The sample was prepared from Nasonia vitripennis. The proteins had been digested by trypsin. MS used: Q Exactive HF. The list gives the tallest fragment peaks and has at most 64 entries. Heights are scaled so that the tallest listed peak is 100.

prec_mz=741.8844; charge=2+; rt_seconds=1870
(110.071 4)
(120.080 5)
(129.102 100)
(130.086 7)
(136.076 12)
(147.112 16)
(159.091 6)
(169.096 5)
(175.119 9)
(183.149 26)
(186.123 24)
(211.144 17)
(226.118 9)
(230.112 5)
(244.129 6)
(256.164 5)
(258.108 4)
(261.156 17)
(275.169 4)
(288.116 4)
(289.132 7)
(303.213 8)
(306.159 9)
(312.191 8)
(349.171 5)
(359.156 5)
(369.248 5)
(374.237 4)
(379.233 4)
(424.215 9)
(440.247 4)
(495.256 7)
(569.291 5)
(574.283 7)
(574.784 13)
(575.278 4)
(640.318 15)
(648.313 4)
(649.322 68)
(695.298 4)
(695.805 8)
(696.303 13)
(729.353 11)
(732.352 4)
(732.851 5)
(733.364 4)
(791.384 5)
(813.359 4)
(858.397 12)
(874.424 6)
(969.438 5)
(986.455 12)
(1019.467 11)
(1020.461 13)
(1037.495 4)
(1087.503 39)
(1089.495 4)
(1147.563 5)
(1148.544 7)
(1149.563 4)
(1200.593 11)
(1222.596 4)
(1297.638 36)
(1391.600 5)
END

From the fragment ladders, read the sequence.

In neutral form, the 2+ precursor at m/z 741.8844 has a mass of 1481.754 Da.

y series, reading in from the C-terminus, initial value water plus a proton (19.018):
y1 147.112: +128.094 = K
y2 261.156: +114.044 = N
y3 424.215: +163.059 = Y
y4 495.256: +71.041 = A
y6 729.353: +234.097 = a gap that fits A + Y, or F + S, or H + P (order open)
y7 858.397: +129.044 = E
y8 986.455: +128.058 = Q
y9 1087.503: +101.048 = T
y10 1200.593: +113.090 = L/I
y11 1297.638: +97.045 = P
Interval from the last y ion to the full peptide (MH+): 185.12 = a gap that fits G + K (order open)

These singly charged ions give only part of the sequence: (185.12 Da)PLTQE(234.097 Da)AYNK. L stands for leucine or isoleucine, which have the same mass.

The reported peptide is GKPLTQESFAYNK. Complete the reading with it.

- GK: calculated 185.116, observed 185.12
- SF: calculated 234.100, observed 234.097
Calculated mass 1481.751 Da; observed 1481.754 Da.

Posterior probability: 99%
Peak identities:
m/z 147.112: y1
m/z 261.156: y2
m/z 424.215: y3
m/z 495.256: y4
m/z 729.353: y6
m/z 858.397: y7
m/z 986.455: y8
m/z 1087.503: y9
m/z 1200.593: y10
m/z 1297.638: y11
m/z 649.322: y11^2+
m/z 186.123: b2
m/z 129.102: y1-H2O
m/z 130.086: y1-NH3
m/z 244.129: y2-NH3
m/z 969.438: y8-NH3
m/z 640.318: y11-H2O^2+
m/z 169.096: b2-NH3
m/z 379.233: b4-NH3
m/z 733.364: prec-NH3^2+
m/z 183.149: internal-PL-CO
m/z 211.144: internal-PL
m/z 230.112: internal-TQ
m/z 258.108: internal-QE
m/z 312.191: internal-PLT
m/z 359.156: internal-TQE
m/z 440.247: internal-PLTQ
m/z 569.291: internal-PLTQE
m/z 120.080: imm(F)
m/z 136.076: imm(Y)